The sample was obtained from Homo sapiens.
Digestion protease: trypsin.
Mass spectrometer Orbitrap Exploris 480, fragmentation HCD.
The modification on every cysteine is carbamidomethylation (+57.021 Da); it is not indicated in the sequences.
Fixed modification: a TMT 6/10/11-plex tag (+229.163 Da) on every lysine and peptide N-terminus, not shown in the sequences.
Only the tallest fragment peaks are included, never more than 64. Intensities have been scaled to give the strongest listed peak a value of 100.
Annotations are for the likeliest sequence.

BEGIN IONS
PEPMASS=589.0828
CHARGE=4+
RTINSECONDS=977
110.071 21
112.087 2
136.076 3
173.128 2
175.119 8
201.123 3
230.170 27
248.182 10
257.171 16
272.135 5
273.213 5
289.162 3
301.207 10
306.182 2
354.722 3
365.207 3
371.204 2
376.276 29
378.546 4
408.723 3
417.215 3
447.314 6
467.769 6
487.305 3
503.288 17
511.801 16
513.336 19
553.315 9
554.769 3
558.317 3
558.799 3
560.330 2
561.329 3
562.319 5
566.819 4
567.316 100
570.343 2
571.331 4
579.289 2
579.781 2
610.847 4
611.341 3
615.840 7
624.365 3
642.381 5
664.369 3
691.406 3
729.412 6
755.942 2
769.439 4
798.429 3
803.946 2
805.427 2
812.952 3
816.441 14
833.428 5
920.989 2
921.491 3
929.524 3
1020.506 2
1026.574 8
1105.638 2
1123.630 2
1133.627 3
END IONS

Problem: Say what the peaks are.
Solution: 376.276 y1 +K, 513.336 y2 +H, 257.171 y2^2+, 642.381 y3 +E, 729.412 y4 +S, 365.207 y4^2+, 816.441 y5 +S, 408.723 y5^2+, 929.524 y6 +L, 1026.574 y7 +P, 1123.630 y8 +P, 562.319 y8^2+, 610.847 y9^2+ +P, 301.207 b1 +A, 354.722 b5^2+, 467.769 b7^2+ +PE, 503.288 b8^2+ +A, 1133.627 b9 +Q, 567.316 b9^2+, 615.840 b10^2+ +P, 664.369 b11^2+ +P, 769.439 b13^2+ +PL, 812.952 b14^2+ +S, 920.989 b16^2+ +SE, 624.365 y3-H2O, 798.429 y5-H2O, 553.315 y8-H2O^2+, 921.491 y15-NH3^2+, 691.406 b5-NH3, 558.317 b9-H2O^2+, 558.799 b9-NH3^2+, 803.946 b14-H2O^2+, 273.213 a1, 1105.638 a9, 173.128 LS-CO internal, 201.123 LS internal, 110.071 immonium H, 112.087 immonium R-NH3, 230.170 intact tag

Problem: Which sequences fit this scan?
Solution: APPGRPEAQPPPLSSEHK (confident)

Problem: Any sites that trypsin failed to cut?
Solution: None.

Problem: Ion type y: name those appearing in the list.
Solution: y1, y2, y3, y4, y5, y6, y7, y8 and y9.